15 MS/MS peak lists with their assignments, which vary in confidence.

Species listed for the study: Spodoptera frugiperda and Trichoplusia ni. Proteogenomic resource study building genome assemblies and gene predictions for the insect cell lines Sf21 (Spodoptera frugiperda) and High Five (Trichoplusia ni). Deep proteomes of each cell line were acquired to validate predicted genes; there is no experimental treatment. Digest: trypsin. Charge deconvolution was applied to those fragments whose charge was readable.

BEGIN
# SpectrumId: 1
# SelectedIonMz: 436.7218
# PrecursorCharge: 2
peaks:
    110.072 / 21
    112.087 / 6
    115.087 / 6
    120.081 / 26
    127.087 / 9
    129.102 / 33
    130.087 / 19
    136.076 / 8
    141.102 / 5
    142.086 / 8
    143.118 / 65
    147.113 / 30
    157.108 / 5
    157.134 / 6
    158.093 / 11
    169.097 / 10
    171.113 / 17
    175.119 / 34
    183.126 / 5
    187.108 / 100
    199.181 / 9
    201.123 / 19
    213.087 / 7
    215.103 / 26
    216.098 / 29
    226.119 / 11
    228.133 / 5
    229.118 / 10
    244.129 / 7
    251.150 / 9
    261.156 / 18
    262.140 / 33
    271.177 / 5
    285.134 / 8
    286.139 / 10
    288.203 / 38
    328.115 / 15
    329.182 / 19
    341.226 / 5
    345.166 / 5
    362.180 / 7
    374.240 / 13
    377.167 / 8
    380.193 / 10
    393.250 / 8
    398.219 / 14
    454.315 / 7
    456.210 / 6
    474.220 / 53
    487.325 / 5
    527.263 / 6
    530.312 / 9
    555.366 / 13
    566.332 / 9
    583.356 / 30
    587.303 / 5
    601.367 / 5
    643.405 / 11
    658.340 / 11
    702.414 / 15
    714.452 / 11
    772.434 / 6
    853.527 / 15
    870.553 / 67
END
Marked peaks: {"y1-H2O": 129.102, "y1-NH3": 130.087, "y1": 147.113, "a2": 187.108, "b2": 215.103, "y2-H2O": 244.129, "y2": 262.140, "b3": 286.139, "int. PDD": 328.115, "y3": 377.167, "y4-H2O": 456.210, "y4": 474.220, "y5": 587.303, "y6": 658.340}
Peptide matches:
1. DVALPDDK, probability 95%
Error: +0.4 ppm | Backbone bonds with an ion: 6 of 7 | Precursor neutral mass: 871.429 Da | Order not fixed by the main ion series: D1-V2

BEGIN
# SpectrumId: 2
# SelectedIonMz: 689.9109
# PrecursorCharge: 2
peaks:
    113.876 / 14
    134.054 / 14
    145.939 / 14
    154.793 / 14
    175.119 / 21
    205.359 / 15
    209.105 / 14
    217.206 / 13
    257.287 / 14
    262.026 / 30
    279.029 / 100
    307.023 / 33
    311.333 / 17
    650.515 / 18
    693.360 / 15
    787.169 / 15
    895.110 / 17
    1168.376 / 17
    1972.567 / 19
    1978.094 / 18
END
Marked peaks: {"y1": 175.119, "b2": 209.105}
Peptide matches:
1. AHSSASKLLIVPR, probability 45%
Precursor neutral mass: 1377.807 Da

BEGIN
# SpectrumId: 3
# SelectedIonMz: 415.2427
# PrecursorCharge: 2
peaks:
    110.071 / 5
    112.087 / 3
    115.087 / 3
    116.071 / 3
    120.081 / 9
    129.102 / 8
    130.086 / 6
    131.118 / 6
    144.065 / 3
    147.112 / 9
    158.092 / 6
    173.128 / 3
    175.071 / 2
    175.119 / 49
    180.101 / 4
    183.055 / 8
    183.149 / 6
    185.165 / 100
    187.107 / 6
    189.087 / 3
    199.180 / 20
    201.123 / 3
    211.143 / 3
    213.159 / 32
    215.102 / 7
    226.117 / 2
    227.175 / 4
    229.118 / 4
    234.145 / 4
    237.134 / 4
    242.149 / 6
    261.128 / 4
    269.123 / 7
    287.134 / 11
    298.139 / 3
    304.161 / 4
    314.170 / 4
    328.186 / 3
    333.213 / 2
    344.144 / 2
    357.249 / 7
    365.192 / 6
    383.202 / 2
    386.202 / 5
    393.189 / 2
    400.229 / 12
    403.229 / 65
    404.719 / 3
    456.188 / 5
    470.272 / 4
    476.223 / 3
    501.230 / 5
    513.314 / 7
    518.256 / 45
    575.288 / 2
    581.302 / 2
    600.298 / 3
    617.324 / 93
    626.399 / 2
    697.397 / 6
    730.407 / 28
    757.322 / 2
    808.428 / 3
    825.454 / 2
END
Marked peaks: {"imm(R-NH3)": 112.087, "y1-NH3": 158.092, "y1": 175.119, "a2": 185.165, "int. VD-CO": 187.107, "int. VE-CO": 201.123, "b2": 213.159, "int. VD": 215.102, "int. VE": 229.118, "y2-NH3": 287.134, "y2": 304.161, "int. VDV": 314.170, "int. LVD": 328.186, "int. DVE": 344.144, "y3-NH3": 386.202, "y3": 403.229, "y4-NH3": 501.230, "y4": 518.256, "y5-NH3": 600.298, "y5": 617.324, "y6": 730.407}
Peptide matches:
1. VLVDVER, probability 95%
Error: +0.4 ppm | Backbone bonds with an ion: 6 of 6 | Precursor neutral mass: 828.471 Da | Order not fixed by the main ion series: none

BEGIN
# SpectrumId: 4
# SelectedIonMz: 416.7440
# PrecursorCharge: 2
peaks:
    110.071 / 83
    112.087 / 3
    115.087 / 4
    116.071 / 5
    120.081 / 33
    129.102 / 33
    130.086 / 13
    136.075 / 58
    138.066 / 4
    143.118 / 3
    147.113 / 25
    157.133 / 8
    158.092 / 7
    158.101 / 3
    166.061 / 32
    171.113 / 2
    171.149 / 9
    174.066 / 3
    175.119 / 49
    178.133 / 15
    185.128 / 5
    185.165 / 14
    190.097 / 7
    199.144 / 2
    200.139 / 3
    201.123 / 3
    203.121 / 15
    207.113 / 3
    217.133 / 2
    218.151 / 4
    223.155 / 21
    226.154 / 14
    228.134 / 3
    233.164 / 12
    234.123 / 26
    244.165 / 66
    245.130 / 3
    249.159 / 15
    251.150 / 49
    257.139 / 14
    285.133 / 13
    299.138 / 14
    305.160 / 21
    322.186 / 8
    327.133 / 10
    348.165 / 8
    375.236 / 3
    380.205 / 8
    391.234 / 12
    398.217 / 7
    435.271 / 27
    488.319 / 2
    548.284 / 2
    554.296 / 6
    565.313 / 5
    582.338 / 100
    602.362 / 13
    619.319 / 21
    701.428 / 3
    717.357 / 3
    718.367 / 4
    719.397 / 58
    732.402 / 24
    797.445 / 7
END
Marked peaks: none made
Peptide matches: unknown
Precursor neutral mass: 831.473 Da

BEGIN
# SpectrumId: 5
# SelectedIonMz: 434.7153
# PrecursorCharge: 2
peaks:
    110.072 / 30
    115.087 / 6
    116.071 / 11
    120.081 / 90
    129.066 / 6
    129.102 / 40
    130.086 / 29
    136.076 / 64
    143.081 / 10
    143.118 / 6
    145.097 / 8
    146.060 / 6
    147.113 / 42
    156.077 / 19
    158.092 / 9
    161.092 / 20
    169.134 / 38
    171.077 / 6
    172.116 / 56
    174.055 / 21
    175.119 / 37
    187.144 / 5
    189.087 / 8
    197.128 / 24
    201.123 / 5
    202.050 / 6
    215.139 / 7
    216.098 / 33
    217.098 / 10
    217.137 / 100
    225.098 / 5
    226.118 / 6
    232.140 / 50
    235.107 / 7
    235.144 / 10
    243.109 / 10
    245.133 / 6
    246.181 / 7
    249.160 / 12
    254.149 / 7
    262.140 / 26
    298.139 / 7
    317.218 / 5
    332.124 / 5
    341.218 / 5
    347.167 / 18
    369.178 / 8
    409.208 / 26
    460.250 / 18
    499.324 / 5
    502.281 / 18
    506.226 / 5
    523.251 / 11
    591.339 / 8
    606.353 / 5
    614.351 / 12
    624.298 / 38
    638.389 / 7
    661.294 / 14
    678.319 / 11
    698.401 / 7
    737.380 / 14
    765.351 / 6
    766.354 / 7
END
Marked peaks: {"imm(F)": 120.081, "y1-H2O": 129.102, "y1-NH3": 130.086, "y1": 147.113, "a2": 217.137, "b2": 245.133, "y2": 262.140, "y3": 409.208, "y4-NH3": 506.226, "y4": 523.251, "y5": 624.298, "y6": 737.380}
Peptide matches:
1. MITNFDK, probability 95%
Error: +0.0 ppm | Backbone bonds with an ion: 6 of 6 | Precursor neutral mass: 867.416 Da | Order not fixed by the main ion series: none

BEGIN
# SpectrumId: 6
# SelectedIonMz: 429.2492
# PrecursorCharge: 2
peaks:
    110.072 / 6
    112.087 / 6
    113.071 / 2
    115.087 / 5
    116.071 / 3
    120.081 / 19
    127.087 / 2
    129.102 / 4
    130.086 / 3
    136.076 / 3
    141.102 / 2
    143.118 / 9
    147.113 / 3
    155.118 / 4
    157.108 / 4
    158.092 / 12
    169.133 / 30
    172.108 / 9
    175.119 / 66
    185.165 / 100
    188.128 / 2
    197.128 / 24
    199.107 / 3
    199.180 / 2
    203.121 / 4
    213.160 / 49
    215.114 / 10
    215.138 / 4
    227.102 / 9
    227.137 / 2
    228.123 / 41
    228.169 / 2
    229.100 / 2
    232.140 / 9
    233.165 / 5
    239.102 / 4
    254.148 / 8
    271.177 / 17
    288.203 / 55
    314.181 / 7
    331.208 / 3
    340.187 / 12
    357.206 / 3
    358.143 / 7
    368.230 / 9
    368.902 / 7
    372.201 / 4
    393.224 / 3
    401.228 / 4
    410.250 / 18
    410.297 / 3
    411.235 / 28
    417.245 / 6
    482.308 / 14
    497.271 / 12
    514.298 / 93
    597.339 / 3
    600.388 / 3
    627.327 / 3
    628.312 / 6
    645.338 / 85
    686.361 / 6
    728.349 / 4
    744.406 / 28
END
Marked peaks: {"imm(R-NH3)": 112.087, "y1-H2O": 157.108, "y1-NH3": 158.092, "y1": 175.119, "a2": 185.165, "int. PE-CO": 199.107, "b2": 213.160, "int. PE": 227.102, "int. MP": 229.100, "y2-NH3": 271.177, "y2": 288.203, "int. PEL": 340.187, "int. MPE": 358.143, "y3": 417.245, "y4-NH3": 497.271, "y4": 514.298, "y5-H2O": 627.327, "y5-NH3": 628.312, "y5": 645.338, "y6": 744.406}
Peptide matches:
1. IVMPELR, probability 98%
Error: -0.2 ppm | Backbone bonds with an ion: 6 of 6 | Precursor neutral mass: 856.484 Da | Order not fixed by the main ion series: none

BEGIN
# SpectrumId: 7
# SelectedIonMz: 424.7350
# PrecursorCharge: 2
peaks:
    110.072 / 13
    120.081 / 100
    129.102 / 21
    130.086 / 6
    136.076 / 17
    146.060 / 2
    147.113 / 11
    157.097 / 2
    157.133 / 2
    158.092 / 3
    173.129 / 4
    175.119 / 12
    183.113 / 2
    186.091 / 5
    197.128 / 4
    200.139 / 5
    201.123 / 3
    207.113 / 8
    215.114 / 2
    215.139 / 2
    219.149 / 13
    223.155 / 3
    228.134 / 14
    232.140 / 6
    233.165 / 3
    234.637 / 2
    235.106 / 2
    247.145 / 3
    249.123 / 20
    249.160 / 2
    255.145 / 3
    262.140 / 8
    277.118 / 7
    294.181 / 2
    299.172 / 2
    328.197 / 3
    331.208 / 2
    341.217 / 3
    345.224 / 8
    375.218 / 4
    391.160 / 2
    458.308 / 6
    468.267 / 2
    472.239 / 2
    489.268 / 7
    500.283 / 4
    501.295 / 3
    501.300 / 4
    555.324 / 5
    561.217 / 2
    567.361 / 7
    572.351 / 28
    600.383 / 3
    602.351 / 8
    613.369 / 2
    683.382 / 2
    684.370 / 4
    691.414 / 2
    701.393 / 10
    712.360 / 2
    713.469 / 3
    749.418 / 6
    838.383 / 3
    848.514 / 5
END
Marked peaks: {"imm(F)": 120.081, "y1-NH3": 158.092, "y1": 175.119, "int. NL-CO": 200.139, "y2-NH3": 215.114, "int. NL": 228.134, "y2": 232.140, "a2": 249.123, "b2": 277.118, "y3-NH3": 328.197, "int. NLL": 341.217, "y3": 345.224, "b3": 391.160, "y4": 458.308, "y5-NH3": 555.324, "y5": 572.351, "y6-H2O": 683.382, "y6-NH3": 684.370, "y6": 701.393}
Peptide matches:
1. FENLLGR, probability 95%
Error: +0.3 ppm | Backbone bonds with an ion: 6 of 6 | Precursor neutral mass: 847.455 Da | Order not fixed by the main ion series: none

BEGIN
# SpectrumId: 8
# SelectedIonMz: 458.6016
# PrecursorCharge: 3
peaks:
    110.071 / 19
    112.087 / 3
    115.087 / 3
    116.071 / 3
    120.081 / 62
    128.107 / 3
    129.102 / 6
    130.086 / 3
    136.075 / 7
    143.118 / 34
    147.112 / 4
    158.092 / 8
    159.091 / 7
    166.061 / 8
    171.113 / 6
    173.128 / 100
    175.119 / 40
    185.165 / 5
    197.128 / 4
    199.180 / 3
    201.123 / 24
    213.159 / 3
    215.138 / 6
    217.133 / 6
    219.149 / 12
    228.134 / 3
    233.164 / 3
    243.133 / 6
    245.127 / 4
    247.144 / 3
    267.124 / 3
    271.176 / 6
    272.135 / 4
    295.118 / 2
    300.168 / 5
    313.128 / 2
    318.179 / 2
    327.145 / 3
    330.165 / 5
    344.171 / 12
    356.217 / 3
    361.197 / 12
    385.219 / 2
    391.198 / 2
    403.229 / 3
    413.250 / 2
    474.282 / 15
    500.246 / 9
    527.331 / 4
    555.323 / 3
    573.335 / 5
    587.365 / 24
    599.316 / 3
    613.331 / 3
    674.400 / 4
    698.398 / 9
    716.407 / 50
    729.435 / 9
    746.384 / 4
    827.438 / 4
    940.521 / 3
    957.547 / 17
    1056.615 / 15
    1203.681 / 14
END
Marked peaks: none made
Peptide matches: no peptide assigned
Precursor neutral mass: 1372.783 Da

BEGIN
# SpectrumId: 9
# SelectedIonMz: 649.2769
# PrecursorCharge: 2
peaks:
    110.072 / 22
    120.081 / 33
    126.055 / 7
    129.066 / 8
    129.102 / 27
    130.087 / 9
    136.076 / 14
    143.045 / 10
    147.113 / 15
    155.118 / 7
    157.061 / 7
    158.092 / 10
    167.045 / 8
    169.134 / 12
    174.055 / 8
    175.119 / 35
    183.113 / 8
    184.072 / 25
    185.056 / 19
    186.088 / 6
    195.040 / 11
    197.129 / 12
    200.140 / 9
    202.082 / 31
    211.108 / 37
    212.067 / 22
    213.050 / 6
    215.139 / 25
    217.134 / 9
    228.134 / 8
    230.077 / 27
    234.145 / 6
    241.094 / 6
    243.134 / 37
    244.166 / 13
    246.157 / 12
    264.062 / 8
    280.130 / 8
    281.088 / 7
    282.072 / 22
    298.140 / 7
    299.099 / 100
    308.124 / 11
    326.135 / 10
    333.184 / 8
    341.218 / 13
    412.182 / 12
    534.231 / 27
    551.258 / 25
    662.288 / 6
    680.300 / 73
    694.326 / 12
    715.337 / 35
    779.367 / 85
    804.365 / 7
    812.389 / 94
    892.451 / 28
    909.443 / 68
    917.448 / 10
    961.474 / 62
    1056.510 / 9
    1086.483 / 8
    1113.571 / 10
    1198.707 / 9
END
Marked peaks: {"imm(F)": 120.081, "y1-H2O": 129.102, "y1-NH3": 130.087, "y1": 147.113, "b2-NH3": 212.067, "y2": 244.166, "y6-H2O": 662.288, "y6": 680.300}
Peptide matches:
1. NNNQFM[+15.9949]DSSPK, probability 35%
Precursor neutral mass: 1296.539 Da

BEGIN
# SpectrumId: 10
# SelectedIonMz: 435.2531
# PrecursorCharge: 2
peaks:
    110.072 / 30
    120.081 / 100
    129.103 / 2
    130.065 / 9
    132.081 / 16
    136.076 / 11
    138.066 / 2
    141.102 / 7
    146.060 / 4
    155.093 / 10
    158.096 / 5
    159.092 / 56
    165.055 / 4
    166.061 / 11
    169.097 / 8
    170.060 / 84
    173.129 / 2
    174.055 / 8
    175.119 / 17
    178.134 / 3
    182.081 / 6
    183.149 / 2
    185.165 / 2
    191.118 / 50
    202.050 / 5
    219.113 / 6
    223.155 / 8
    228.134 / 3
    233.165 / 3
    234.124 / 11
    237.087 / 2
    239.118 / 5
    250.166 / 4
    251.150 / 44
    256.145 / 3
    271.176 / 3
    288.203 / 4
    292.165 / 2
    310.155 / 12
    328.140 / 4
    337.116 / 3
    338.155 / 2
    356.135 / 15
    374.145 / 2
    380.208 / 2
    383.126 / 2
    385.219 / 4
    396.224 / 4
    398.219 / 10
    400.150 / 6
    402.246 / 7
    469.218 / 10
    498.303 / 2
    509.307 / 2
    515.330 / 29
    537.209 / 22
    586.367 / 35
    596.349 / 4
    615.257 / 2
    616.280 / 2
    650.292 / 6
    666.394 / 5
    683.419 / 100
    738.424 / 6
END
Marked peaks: {"imm(W)": 159.092, "y1": 175.119, "a2": 256.145, "y2-NH3": 271.176, "y2": 288.203, "y3-NH3": 385.219, "int. PALN": 396.224, "y3": 402.246, "y4-NH3": 498.303, "int. PALNL": 509.307, "y4": 515.330, "y5": 586.367, "y6-NH3": 666.394, "y6": 683.419}
Peptide matches:
1. WPALNLR, probability 98%
Error: -0.3 ppm | Backbone bonds with an ion: 6 of 6 | Precursor neutral mass: 868.492 Da | Order not fixed by the main ion series: none

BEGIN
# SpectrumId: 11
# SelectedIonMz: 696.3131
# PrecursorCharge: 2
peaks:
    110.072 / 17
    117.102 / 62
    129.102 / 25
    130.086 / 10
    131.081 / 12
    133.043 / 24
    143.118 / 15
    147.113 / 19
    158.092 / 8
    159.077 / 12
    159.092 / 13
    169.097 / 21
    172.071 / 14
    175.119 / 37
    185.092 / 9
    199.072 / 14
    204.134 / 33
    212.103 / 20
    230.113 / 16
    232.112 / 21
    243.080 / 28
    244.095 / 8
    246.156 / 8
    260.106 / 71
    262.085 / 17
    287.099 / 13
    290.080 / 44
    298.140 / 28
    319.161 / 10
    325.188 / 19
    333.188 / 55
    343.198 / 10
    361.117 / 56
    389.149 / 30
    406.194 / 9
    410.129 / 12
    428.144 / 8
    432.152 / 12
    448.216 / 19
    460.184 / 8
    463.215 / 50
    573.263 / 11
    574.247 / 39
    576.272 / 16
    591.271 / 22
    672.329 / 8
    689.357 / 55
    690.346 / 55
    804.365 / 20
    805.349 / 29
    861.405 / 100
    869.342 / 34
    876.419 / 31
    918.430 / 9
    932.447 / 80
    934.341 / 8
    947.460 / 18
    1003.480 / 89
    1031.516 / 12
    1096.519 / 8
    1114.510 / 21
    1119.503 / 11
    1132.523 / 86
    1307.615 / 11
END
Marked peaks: {"int. SA-CO": 131.081, "imm(C(cam))": 133.043, "y1-NH3": 158.092, "int. SA": 159.077, "y1": 175.119, "a2": 232.112, "int. QD": 244.095, "y2": 246.156, "b2": 260.106, "int. C[+57.0215]E-CO": 262.085, "int. C[+57.0215]E": 290.080, "y3": 333.188, "int. C[+57.0215]EA": 361.117, "b3": 389.149, "int. C[+57.0215]EAA": 432.152, "y4": 448.216, "b4": 460.184, "y5": 576.272, "y6-NH3": 672.329, "y6": 689.357, "y8": 861.405, "y9": 932.447, "y10": 1003.480, "y11-H2O": 1114.510, "y11": 1132.523}
Peptide matches:
1. VC[+57.0215]EAAGDLQDSAR, probability 99%
Error: -2.2 ppm | Backbone bonds with an ion: 10 of 12 | Precursor neutral mass: 1390.612 Da | Order not fixed by the main ion series: V1-C2, G6-D7

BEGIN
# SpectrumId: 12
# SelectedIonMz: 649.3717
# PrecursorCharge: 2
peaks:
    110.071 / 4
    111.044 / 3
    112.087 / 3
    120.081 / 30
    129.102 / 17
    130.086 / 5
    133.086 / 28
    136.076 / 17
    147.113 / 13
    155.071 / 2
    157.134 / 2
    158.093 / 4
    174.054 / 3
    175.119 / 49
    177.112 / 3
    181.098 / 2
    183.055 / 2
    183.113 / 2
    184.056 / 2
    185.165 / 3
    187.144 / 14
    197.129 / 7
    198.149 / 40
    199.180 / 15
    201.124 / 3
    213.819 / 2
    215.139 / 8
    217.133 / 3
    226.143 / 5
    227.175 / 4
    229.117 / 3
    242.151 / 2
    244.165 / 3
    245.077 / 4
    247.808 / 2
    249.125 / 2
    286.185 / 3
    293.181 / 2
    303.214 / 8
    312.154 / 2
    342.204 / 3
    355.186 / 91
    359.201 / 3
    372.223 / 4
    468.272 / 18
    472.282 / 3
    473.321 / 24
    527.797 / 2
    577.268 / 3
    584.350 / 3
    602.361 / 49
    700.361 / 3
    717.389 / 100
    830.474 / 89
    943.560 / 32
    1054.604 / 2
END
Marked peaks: none made
Peptide matches: no confident match
Precursor neutral mass: 1296.729 Da

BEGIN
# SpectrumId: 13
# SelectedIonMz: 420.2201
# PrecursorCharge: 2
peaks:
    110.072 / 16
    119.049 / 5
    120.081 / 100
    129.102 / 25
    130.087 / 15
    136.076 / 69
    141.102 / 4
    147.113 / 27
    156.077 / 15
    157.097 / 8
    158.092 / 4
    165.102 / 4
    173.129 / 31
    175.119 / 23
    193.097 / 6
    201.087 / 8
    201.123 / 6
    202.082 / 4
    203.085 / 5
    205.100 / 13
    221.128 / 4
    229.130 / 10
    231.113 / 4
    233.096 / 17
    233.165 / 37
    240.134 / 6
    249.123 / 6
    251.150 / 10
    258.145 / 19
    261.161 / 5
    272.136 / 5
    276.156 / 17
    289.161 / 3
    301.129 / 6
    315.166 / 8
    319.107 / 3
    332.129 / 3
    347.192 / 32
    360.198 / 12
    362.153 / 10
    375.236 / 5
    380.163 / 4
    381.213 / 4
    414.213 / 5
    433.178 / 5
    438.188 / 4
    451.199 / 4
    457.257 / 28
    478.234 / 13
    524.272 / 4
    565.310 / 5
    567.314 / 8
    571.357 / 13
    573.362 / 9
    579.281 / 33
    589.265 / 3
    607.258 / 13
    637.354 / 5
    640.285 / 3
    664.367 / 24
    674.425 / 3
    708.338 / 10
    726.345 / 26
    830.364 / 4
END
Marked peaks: {"imm(F)": 120.081, "y1-H2O": 129.102, "y1-NH3": 130.087, "y1": 147.113, "a2": 233.165, "y2-H2O": 258.145, "b2": 261.161, "y2": 276.156, "int. MAE": 332.129, "y3": 347.192, "int. FTM-H2O": 362.153, "int. FTM": 380.163, "int. TMAE": 433.178, "int. FTMA": 451.199, "y4": 478.234, "y5": 579.281, "y6-H2O": 708.338, "y6": 726.345}
Peptide matches:
1. IFTMAEK, probability 95%
Error: -0.3 ppm | Backbone bonds with an ion: 6 of 6 | Precursor neutral mass: 838.426 Da | Order not fixed by the main ion series: none

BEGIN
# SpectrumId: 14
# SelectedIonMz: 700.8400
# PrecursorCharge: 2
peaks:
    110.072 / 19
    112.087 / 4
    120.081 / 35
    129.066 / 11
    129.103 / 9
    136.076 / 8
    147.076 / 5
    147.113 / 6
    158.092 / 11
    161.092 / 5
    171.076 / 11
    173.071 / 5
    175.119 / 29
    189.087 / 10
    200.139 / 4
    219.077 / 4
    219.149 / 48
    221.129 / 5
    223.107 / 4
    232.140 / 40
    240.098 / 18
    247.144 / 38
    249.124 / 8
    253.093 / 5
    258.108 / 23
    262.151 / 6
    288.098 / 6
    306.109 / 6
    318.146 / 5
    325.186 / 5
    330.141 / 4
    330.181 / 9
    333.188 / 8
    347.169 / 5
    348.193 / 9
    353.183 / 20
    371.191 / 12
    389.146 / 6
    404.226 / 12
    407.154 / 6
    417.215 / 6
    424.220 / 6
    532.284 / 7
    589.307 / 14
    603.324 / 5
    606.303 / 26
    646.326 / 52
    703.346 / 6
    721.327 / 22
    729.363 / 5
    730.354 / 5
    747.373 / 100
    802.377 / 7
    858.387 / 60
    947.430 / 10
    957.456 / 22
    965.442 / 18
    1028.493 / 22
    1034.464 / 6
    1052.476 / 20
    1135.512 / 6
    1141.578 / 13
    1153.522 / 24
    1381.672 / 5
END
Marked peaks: none made
Peptide matches: no peptide assigned
Precursor neutral mass: 1399.665 Da

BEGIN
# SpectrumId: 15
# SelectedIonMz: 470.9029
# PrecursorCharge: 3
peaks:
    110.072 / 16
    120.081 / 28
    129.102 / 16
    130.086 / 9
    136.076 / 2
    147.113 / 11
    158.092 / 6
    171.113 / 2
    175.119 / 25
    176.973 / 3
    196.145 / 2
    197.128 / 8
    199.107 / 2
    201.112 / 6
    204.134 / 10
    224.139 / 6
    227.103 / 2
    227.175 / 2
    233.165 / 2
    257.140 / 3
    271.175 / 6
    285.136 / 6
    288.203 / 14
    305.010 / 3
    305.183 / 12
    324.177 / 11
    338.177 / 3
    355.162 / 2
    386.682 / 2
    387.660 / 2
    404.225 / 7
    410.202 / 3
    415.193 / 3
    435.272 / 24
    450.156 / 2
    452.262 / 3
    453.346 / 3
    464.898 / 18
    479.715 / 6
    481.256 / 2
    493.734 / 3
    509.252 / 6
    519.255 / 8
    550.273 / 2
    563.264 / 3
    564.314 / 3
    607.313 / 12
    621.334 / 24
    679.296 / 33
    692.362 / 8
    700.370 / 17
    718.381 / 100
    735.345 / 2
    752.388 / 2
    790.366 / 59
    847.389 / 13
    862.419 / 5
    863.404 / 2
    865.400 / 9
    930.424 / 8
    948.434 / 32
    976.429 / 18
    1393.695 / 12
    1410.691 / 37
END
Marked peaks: none made
Peptide matches: not identified
Precursor neutral mass: 1409.687 Da